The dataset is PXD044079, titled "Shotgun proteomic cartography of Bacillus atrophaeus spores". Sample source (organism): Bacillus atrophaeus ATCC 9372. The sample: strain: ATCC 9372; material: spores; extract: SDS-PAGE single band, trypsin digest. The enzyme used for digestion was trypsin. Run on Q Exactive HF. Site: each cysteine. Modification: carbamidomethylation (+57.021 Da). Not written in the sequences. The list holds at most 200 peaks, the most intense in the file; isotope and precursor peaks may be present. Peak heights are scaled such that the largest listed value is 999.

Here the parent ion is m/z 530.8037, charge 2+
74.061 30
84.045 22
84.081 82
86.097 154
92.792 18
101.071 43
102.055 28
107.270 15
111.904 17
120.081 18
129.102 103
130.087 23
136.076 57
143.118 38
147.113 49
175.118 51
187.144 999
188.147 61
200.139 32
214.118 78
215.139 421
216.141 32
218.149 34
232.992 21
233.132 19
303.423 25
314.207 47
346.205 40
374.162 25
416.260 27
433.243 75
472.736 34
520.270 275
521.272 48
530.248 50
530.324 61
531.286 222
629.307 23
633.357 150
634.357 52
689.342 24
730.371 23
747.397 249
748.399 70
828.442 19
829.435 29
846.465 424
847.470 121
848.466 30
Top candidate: TIVNISSGAAK (prob. 0.99)
Mods: none
Molecular formula: C45H81N13O16
Error: +0.4 ppm
Bond coverage: 8 of 10
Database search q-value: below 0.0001
Source protein: Short chain dehydrogenase (BATR1942_13765, A0ABM5M0I0)
Species: Bacillus atrophaeus
Measured neutral mass: 1059.593 Da
Order taken from the database: T1-I2, G8-A9
Marked peaks:
187.144  a2
846.465  y9
215.139  b2
520.270  y6
747.397  y8
86.097  imm(L/I)
633.357  y7
847.470  y9 13C
129.102  y1-H2O
84.081  imm(K-NH3)
214.118  int(VN)
433.243  y5
748.399  y8 13C
188.147  a2 13C
634.357  y7 13C
147.113  y1
521.272  y6 13C
314.207  b3
346.205  y4
218.149  y2
216.141  b2 13C
200.139  y2-H2O
74.061  a1
848.466  y9 13C2
829.435  y9-NH3
730.371  y8-NH3
130.087  y1-NH3